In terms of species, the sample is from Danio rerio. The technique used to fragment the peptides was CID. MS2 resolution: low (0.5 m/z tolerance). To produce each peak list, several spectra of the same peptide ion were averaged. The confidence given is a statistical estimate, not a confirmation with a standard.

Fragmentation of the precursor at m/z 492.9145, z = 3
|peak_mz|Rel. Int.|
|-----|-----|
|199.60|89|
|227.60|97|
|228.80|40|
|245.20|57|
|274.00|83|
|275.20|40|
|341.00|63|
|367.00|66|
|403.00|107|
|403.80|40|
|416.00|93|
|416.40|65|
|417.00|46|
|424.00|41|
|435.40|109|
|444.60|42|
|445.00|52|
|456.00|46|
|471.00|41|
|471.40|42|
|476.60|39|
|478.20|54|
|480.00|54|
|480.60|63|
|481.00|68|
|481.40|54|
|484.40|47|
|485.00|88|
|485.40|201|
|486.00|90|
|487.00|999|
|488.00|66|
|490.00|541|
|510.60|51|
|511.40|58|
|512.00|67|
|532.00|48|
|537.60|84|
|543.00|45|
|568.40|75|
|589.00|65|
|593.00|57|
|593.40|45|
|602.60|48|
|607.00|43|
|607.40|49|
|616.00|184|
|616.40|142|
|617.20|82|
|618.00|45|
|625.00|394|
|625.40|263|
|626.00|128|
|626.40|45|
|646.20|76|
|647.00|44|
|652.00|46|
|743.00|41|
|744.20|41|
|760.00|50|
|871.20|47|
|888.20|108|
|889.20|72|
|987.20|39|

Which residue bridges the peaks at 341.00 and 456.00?
Delta = 115.00; match: aspartate (D) (residue mass 115.03).

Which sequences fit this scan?
* NILDSSNSGVSEVR 0.99

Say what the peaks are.
274.00 (y2); 341.00 (b3); 367.00 (y7^2); 403.00 (y3); 416.00 (b8^2); 424.00 (y8^2); 444.60 (b9^2); 456.00 (b4); 485.00 (b10-18^2); 487.00 (p-18^3); 490.00 (y4); 537.60 (b11^2); 625.00 (y12^2); 646.20 (y6); 744.20 (b7); 888.20 (b9); 889.20 (b9 13C)

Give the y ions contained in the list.
y2, y3, y4, y6, y7, y8 and y12.

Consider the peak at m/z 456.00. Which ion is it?
m/z 456.00 corresponds to b4, i.e. the first 4 residues (NILD), charge 1+.